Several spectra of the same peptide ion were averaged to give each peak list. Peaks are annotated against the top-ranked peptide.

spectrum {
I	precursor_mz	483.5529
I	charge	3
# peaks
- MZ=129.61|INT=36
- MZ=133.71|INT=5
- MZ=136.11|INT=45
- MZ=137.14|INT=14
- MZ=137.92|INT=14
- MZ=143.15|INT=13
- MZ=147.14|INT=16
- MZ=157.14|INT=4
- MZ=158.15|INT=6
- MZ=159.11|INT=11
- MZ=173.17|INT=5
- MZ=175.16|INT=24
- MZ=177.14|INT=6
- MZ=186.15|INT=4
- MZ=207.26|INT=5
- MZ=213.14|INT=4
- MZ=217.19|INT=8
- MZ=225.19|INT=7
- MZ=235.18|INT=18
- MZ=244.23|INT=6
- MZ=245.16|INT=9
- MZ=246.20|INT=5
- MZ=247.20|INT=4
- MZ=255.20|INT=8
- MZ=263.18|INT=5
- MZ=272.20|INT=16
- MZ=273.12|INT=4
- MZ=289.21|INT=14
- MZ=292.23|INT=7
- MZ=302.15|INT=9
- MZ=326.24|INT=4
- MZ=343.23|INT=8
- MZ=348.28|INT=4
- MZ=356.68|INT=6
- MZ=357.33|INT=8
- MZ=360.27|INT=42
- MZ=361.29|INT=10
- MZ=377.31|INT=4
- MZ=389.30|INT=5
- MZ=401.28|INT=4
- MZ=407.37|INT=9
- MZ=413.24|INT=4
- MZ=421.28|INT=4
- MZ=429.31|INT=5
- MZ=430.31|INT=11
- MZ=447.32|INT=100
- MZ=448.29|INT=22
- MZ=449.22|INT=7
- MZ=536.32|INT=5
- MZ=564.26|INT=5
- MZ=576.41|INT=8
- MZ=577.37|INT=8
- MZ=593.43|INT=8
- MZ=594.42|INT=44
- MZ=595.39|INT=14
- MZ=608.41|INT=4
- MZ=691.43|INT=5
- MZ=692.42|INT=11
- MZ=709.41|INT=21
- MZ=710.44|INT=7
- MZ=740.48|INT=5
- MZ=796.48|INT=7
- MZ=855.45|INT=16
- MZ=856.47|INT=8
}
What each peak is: 175.16 (y1), 289.21 (y2), 360.27 (y3), 447.32 (y4), 594.42 (y5), 709.41 (y6), 292.23 (b2), 407.37 (b3), 536.32 (b4), 593.43 (b5), 740.48 (b6), 855.45 (b7), 157.14 (y1-H2O), 158.15 (y1-NH3), 272.20 (y2-NH3), 343.23 (y3-NH3), 430.31 (y4-NH3), 577.37 (y5-NH3), 691.43 (y6-H2O), 692.42 (y6-NH3), 389.30 (b3-H2O), 136.11 (imm. Y), 361.29 (y3 13C), 448.29 (y4 13C), 595.39 (y5 13C), 710.44 (y6 13C)
Putative peptide: YKDEGFDFSANR
Estimated confidence: 99%
Molecular formula: C64H89N17O22
Bond coverage: 10 of 11
Stretches of unproven order: Y1-K2

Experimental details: Sample source (organism): Zea mays. Fragmentation = HCD. Fragment m/z values are accurate only to about 0.5.